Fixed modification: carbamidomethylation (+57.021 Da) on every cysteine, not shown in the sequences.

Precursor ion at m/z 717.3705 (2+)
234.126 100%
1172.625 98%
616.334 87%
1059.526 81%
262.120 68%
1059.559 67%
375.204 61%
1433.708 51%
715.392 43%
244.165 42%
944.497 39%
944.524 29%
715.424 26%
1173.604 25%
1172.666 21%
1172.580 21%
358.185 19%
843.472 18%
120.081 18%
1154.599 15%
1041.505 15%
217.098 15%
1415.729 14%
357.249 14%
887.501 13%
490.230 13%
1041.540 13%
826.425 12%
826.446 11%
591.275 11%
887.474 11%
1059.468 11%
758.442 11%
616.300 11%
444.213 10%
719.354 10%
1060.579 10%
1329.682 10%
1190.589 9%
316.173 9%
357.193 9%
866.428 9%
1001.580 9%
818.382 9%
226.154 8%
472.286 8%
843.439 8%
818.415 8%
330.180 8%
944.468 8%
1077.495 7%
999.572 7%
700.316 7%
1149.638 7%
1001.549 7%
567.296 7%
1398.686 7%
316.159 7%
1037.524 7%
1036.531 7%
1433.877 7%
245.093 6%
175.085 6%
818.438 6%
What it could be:
- NFLDTQVGSDLPK 0.99
Mass error: +4.6 ppm
Explained intensity: 62%
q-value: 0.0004
Organism: Strongyloides stercoralis
Observed mass: 1432.726 Da
Residues the ladder does not order: N1-F2, G8-S9, P12-K13
Peak labels: 120.081 imm. F, 226.154 y2-H2O, 234.126 a2, 244.165 y2, 245.093 b2-NH3, 262.120 b2, 357.193 b3-H2O, 357.249 y3, 375.204 b3, 444.213 internal DTQV, 472.286 y4, 490.230 b4, 591.275 b5, 616.334 y6, 715.392 y7, 818.415 b7, 826.425 y8-NH3, 843.472 y8, 944.497 y9, 1041.505 y10-H2O, 1059.468 b10-H2O, 1059.526 y10, 1077.495 b10, 1154.599 y11-H2O, 1172.580 b11-H2O, 1172.625 y11, 1190.589 b11

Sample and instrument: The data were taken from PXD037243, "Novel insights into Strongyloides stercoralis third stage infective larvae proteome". The sample comes from Strongyloides stercoralis. 10,000 iL3 lysed in RapiGest/TEAB with sonication; reduced (TCEP), alkylated (iodoacetamide), trypsin-digested, C18 cleanup. Micro-LC (Halo C18) and nano-LC (PepMap C18) with TripleTOF 5600+ DDA; searched with ProteinPilot/Mascot against S. stercoralis UniProt. The sample: material: infective third-stage larvae (iL3); time: 3 days agar plate culture; extract: RapiGest SF in TEAB lysate, tryptic digest. Proteins were subjected to digestion with trypsin. The experiment used TripleTOF 5600 as its mass spectrometer.